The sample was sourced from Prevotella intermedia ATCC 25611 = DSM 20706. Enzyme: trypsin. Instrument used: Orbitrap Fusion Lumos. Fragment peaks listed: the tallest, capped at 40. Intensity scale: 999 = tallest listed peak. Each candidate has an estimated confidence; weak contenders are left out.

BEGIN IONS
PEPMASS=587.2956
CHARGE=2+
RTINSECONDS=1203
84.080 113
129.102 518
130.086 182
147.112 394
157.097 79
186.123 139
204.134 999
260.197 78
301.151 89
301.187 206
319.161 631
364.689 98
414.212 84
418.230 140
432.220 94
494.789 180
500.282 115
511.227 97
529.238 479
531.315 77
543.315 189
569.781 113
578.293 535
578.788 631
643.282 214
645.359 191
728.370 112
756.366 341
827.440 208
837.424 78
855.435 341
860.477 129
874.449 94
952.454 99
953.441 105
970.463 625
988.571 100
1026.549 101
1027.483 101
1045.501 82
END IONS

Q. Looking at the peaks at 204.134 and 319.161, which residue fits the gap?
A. A difference of 115.027 is observed; it matches aspartate (D), residue mass 115.027.

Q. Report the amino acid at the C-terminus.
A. Lysine (K)

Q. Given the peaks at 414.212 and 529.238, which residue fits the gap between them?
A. Spacing 115.026 -> asparagine (N) with deamidation, residue mass 115.027.

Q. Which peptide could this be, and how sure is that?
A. {"QREN[Deamidated]NLVDGK": "fairly confident"}

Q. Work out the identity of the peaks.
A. 84.080 -> imm. K-NH3, 129.102 -> y1-H2O, 130.086 -> y1-NH3, 147.112 -> y1, 186.123 -> y2-H2O, 204.134 -> y2, 301.151 -> y3-H2O, 319.161 -> y3, 414.212 -> b3, 418.230 -> y4, 511.227 -> b4-H2O, 529.238 -> b4, 531.315 -> y5, 578.293 -> p-H2O^2+, 578.788 -> p-NH3^2+, 643.282 -> b5, 645.359 -> y6, 728.370 -> a6, 756.366 -> b6, 827.440 -> a7, 837.424 -> b7-H2O, 855.435 -> b7, 952.454 -> b8-H2O, 953.441 -> b8-NH3, 970.463 -> b8, 1027.483 -> b9